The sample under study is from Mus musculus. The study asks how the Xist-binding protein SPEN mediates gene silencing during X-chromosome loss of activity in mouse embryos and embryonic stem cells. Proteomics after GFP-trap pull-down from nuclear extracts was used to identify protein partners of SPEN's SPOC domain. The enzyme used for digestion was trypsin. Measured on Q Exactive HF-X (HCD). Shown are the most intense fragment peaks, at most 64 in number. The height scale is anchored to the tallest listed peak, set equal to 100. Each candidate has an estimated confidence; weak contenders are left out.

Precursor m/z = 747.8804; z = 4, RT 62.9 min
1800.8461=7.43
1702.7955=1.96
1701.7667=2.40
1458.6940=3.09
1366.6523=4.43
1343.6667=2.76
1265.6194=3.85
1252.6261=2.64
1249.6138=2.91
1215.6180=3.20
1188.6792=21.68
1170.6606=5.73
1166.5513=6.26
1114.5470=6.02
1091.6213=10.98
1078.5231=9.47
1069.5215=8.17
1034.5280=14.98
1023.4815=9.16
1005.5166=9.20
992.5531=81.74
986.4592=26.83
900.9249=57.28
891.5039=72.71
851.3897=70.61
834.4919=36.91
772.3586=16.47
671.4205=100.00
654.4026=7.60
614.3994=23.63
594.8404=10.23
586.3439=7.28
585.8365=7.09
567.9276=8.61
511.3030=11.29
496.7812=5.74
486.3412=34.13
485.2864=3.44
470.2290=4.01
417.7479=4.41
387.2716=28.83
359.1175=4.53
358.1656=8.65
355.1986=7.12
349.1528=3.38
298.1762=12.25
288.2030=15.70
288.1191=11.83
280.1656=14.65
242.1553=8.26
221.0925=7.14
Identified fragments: internal GY at 221.09, internal PVT-H2O at 280.17, b3 at 288.12, y2 at 288.20, internal PVT at 298.18, internal YGQ at 349.15, internal PVTG at 355.20, internal DQD at 359.12, y3 at 387.27, y7++ at 417.75, y4 at 486.34, y9++ at 496.78, b15+++ at 567.93, y11-H2O++ at 585.84, y11++ at 594.84, y5 at 614.40, y6-NH3 at 654.40, y6 at 671.42, b7 at 772.36, y7 at 834.49, b15++ at 851.39, y8 at 891.50, b16++ at 900.92, b9 at 986.46, y9 at 992.55, y10 at 1091.62, b10 at 1114.55, y11-H2O at 1170.66, y11 at 1188.68, b12 at 1343.67, b13 at 1458.69, b15 at 1701.77, b16 at 1800.85
Putative IDs:
1. SAEFSIHDVKTQDQDVPVTGYGQVVLR: very strong, 99%
Mods: none; Molecular formula: C131H206N36O44; Matched intensity: 86%; Backbone bonds with an ion: 17 of 26; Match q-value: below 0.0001; Neutral mass: 2987.492 Da